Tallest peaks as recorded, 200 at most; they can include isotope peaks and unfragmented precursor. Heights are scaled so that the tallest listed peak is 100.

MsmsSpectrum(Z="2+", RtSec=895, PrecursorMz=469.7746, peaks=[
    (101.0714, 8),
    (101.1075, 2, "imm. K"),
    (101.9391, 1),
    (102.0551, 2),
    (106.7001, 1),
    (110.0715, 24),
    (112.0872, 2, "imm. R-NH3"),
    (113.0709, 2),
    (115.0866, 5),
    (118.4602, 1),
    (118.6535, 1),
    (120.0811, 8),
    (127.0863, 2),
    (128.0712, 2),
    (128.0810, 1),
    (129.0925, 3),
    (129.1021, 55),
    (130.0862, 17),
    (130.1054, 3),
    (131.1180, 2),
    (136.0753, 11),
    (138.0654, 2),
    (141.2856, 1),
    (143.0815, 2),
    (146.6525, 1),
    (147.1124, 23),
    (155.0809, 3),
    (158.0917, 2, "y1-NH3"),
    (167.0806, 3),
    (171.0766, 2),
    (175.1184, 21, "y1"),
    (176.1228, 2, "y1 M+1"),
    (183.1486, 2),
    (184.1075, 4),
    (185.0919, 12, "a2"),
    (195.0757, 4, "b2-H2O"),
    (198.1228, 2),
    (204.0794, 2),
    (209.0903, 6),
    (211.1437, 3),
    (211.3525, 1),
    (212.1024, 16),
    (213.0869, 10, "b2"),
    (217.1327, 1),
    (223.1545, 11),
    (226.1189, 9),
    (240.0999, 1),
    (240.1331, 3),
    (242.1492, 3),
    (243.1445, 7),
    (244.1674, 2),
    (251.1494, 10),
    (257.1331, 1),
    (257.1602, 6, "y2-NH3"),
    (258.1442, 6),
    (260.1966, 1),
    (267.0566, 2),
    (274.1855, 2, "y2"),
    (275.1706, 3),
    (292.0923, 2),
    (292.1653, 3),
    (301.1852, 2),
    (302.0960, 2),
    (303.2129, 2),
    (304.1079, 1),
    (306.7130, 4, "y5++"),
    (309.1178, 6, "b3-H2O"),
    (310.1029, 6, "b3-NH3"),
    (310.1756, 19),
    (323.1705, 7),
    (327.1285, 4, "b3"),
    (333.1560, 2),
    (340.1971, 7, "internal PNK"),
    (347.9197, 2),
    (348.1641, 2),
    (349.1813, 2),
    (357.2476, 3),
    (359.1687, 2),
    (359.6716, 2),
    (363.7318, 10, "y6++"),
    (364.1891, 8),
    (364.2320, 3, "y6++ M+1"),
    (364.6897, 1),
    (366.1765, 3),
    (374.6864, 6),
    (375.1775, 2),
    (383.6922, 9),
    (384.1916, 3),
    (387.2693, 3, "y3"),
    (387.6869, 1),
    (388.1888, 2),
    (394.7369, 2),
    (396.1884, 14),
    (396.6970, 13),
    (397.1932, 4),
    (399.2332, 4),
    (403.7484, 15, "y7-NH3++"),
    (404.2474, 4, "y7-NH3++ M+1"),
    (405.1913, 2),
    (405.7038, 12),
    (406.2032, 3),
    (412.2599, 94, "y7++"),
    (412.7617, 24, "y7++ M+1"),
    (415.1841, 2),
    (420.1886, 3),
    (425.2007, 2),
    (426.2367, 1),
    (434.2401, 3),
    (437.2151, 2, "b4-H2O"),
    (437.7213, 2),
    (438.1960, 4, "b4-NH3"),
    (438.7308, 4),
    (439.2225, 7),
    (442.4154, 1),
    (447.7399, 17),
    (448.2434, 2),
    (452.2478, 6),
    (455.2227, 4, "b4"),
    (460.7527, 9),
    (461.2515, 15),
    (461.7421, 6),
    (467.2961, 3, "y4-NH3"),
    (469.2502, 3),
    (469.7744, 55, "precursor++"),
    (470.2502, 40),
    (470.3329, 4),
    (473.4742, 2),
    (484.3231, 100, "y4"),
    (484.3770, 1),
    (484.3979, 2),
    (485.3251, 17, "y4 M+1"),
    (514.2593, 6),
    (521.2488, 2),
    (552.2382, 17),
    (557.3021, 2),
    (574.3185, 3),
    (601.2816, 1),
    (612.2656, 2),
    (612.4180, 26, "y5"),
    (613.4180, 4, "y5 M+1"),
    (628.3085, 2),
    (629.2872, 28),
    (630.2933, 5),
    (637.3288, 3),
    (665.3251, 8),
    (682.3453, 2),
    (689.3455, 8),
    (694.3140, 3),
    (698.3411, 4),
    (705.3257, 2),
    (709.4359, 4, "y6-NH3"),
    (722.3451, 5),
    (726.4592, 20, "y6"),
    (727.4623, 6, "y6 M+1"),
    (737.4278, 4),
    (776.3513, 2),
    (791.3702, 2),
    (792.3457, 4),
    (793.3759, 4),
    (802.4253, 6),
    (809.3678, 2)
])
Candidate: DPNKPIVR 99%
Modified residues: none
Chemical formula: C41H71N13O12
Monoisotopic mass: 937.5345 Da
Precursor error: +0.1 ppm
Intensity explained: 42%
Taxon: Marchantia polymorpha
Order not shown by the fragments: none
Looks chimeric with: HLDGEIQK (2+), giving y1 147.1124, b2 251.1494, y2 275.1706, b3 366.1765, b5 552.2382, y5 574.3185, b6 665.3251, y6 689.3455, b7 793.3759, y7 802.4253

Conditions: Organism of origin: Marchantia polymorpha. Recorded for this sample: run type: fraction series; material: thallus with rhizoids; pooled conditions: Tak-1, Tak-2, Mpfer-1, Mpmri-1; extract: strong cation exchange fractionation; fraction: SCX fraction 8. Digestion of the proteins employed trypsin. The mass spectrometer used was Q Exactive Plus, with HCD as the fragmentation method.